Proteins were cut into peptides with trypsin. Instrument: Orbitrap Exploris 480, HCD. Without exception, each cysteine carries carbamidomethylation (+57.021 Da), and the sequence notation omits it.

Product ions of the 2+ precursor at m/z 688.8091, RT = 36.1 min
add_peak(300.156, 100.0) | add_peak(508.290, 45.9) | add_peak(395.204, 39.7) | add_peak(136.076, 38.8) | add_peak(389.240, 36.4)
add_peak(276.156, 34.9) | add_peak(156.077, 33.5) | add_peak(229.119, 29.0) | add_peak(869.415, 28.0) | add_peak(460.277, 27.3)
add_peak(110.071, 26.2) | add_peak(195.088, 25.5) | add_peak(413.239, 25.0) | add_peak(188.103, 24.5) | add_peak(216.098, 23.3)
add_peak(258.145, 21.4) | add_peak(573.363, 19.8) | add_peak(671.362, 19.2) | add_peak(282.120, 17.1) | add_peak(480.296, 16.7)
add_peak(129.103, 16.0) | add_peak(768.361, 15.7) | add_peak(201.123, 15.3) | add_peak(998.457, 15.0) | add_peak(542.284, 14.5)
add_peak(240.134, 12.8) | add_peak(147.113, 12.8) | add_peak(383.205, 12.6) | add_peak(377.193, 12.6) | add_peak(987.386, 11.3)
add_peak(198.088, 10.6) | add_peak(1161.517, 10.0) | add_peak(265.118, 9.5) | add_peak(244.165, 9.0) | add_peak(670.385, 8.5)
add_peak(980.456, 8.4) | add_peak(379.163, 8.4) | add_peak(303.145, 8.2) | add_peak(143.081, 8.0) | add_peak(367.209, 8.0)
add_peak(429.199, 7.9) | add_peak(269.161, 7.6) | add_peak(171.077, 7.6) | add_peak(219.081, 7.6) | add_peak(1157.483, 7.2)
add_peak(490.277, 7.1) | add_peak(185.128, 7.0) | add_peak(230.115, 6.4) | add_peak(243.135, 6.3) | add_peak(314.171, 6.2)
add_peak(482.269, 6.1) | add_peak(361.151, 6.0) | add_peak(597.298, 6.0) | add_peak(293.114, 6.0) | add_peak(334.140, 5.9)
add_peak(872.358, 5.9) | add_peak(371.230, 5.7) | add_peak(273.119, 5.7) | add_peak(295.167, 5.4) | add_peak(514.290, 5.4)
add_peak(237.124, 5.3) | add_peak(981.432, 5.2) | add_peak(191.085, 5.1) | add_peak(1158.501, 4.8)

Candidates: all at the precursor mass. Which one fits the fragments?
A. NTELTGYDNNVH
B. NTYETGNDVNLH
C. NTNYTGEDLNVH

B, i.e. NTYETGNDVNLH.

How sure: 99%
Labelled peaks: 110.071 (imm. H) | 136.076 (imm. Y) | 156.077 (y1) | 188.103 (a2) | 198.088 (b2-H2O) | 216.098 (b2) | 269.161 (y2) | 273.119 (int TGN) | 361.151 (b3-H2O) | 379.163 (b3) | 383.205 (y3) | 482.269 (y4) | 597.298 (y5) | 768.361 (y7) | 869.415 (y8) | 981.432 (y9-NH3) | 998.457 (y9) | 1161.517 (y10)